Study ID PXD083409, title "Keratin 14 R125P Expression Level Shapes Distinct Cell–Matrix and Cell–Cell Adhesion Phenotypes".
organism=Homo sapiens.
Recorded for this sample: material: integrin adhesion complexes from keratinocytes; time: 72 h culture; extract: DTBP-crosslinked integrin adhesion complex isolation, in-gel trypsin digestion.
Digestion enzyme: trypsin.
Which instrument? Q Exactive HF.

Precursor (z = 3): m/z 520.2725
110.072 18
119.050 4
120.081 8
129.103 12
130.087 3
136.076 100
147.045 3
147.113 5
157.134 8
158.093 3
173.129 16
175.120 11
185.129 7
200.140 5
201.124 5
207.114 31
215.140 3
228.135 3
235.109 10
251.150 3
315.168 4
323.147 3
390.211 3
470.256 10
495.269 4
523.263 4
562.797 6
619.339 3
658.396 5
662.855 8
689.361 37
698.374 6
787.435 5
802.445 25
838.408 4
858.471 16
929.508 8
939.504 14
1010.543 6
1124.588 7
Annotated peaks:
175.12,y1 +R
390.21,y3 +QS
689.36,y6 +GIE
802.45,y7 +L
939.50,y8 +H
470.26,y8(2+)
1010.54,y9 +A
1124.59,y10 +N
562.80,y10(2+)
619.34,y11(2+) +I
662.86,y12(2+) +S
698.37,y13(2+) +A
235.11,b2 +YA
158.09,y1-17
207.11,a2
173.13,int. SI-28
200.14,int. IN-28
201.12,int. SI
228.14,int. IN
251.15,int. HL
315.17,int. SIN
323.15,int. NAH
110.07,imm. H
136.08,imm. Y
Rank 1: YASINAHLGIEQSR
Certainty: 99%
Other contenders: n/a
Formula: C67H107N21O22 | Calculated monoisotopic mass: 1557.7900 Da | Precursor mass error: +3.7 ppm | Share of listed intensity explained: 77% | Backbone bonds with an ion: 10 of 13 | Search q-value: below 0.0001